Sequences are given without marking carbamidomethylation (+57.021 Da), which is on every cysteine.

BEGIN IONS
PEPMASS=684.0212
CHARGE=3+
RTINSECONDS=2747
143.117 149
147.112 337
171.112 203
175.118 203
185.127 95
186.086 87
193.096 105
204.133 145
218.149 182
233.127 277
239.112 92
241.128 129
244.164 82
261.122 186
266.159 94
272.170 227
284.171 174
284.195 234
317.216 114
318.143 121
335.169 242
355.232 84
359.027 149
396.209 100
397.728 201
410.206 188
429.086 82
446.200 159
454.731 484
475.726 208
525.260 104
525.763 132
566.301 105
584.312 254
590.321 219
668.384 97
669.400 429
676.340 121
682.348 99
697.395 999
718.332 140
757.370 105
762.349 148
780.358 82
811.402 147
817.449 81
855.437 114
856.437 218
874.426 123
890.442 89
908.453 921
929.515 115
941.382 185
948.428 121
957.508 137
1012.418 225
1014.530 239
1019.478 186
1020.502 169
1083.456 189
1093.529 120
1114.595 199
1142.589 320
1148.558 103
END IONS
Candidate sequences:
#1 TRPGATLPYGQPGQNDIHK (prob. 99%)
Theoretical neutral mass: 2049.0392 Da
Intensity explained: 49%
Protein's organism: Sparus aurata
Precursor neutral mass: 2049.042 Da
Peak labels:
m/z 147.112: y1
m/z 284.171: y2
m/z 811.402: y7
m/z 908.453: y8
m/z 454.731: y8^2
m/z 1093.529: y10
m/z 584.312: b6
m/z 697.395: b7
m/z 397.728: b8^2
m/z 957.508: b9
m/z 1014.530: b10
m/z 1142.589: b11
m/z 266.159: y2-H2O
m/z 890.442: y8-H2O
m/z 1019.478: y9-NH3
m/z 241.128: b2-NH3
m/z 566.301: b6-H2O
m/z 669.400: a7
m/z 929.515: a9
m/z 1114.595: a11
m/z 318.143: int(PYG)
m/z 446.200: int(PYGQ)

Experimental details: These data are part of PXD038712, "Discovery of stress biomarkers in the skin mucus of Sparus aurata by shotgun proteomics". Taxon: Sparus aurata. The enzyme used for digestion was trypsin. Instrument for these spectra: Q Exactive.